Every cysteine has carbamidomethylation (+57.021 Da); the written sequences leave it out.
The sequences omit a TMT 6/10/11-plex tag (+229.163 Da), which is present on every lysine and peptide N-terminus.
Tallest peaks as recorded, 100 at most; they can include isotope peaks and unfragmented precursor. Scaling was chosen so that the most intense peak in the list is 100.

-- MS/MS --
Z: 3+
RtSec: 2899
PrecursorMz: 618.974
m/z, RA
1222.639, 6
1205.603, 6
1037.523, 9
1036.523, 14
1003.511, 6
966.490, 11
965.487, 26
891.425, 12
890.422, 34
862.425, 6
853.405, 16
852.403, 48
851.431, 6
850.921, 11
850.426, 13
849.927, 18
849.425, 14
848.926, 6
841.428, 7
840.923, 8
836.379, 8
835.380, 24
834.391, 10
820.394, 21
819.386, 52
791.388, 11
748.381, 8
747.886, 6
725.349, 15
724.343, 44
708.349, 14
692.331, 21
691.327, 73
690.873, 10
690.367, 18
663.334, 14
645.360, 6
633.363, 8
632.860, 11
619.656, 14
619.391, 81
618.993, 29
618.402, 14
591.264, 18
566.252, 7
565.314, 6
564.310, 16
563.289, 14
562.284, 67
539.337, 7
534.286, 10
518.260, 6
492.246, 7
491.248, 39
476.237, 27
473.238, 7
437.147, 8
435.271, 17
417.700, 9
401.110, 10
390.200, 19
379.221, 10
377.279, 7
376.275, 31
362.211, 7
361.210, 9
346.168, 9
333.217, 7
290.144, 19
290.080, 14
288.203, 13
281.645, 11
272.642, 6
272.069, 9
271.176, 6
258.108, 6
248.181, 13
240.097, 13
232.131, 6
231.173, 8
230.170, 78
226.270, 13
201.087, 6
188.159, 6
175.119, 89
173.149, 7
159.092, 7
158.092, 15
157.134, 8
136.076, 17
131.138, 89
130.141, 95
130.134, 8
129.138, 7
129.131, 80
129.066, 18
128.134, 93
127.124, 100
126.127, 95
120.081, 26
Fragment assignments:
immonium F	120.081
reporter ion	126.127
reporter ion	127.124
reporter ion	128.134
reporter ion	129.131
reporter ion	129.138
reporter ion	130.134
reporter ion	130.141
reporter ion	131.138
y1-NH3	158.092
y1	175.119
int. AE	201.087
cleaved tag	230.170
cleaved tag iso1	231.173
int. EQ-H2O	240.097
int. EQ	258.108
y2-NH3	271.176
int. CE-H2O	272.069
y2	288.203
int. CE	290.080
b1	390.200
y6-H2O++	417.700
y3	435.271
int. CEF	437.147
b2-H2O	473.238
b2	491.248
a3	534.286
b3	562.284
b3 iso1	563.289
y4	564.310
y4 iso1	565.314
a4	663.334
b4	691.327
b4 iso1	692.331
y5	724.343
y5 iso1	725.349
a5	791.388
b5	819.386
b5 iso1	820.394
y6-H2O	834.391
y6-NH3	835.380
y6-NH3 iso1	836.379
y6	852.403
y6 iso1	853.405
a6	862.425
b6	890.422
b6 iso1	891.425
y7	965.487
y7 iso1	966.490
b7	1003.511
y8	1036.523
y8 iso1	1037.523
First choice: CTAEQALQCEFLR
How sure: 0.99
Alternatives: nothing close
PTMs: only the fixed ones; Explained intensity: 72%; Bond coverage: 12 of 12; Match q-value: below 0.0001; From protein: Cyclin-dependent kinase 13 (CDK13, Q14004); Measured neutral mass: 1853.900 Da; Residues the ladder does not order: none

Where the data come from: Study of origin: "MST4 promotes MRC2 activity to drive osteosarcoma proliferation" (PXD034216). The origin of the sample is Homo sapiens. Conditions of this sample: strain: SaOS-2; material: osteosarcoma cells; tmt mix: MST4 overexpression and empty vector control, three replicates each. Proteins were proteolysed with trypsin. Note that the data were acquired on Orbitrap Fusion with HCD fragmentation.